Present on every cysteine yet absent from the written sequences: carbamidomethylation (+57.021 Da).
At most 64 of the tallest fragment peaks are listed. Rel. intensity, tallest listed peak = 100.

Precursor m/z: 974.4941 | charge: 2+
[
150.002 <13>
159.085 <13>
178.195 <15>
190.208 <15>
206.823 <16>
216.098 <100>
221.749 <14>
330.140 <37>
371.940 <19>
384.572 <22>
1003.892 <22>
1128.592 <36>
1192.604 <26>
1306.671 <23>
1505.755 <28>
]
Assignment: SQNIAELSNTIQVQQM[+15.9949]K, high, 90%
PTMs: oxidation on M16
Chemical formula: C80H138N24O30S
Calculated mass: 1946.9731 Da
Error: +0.3 ppm
Share of listed intensity explained: 48%
Cleavages seen: 4 of 16
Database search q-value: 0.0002
Protein match: Protein lava lamp-like (LOC113508037, A0A7E5X0V2)
Location: 1744-1760
Organism: Trichoplusia ni
Neutral mass: 1946.974 Da
Residues the ladder does not order: S1-Q2, A5-L7, S8-K17
Identified fragments:
[
150.002 <13> unassigned
159.085 <13> unassigned
178.195 <15> unassigned
190.208 <15> unassigned
206.823 <16> unassigned
216.098 <100> b2
221.749 <14> unassigned
330.140 <37> b3
371.940 <19> unassigned
384.572 <22> unassigned
1003.892 <22> unassigned
1128.592 <36> unassigned
1192.604 <26> y10
1306.671 <23> unassigned
1505.755 <28> y13
]

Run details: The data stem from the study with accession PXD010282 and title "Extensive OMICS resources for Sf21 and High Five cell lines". Species in the dataset: Spodoptera frugiperda and Trichoplusia ni. Sample conditions: strain: High Five; material: cells; extract: tryptic peptides, high pH reversed-phase prefractionated; method: MaxQuant Andromeda peak list, HCD FTMS. The proteins underwent trypsin digestion. Note that fragments of known charge are reported as if singly charged.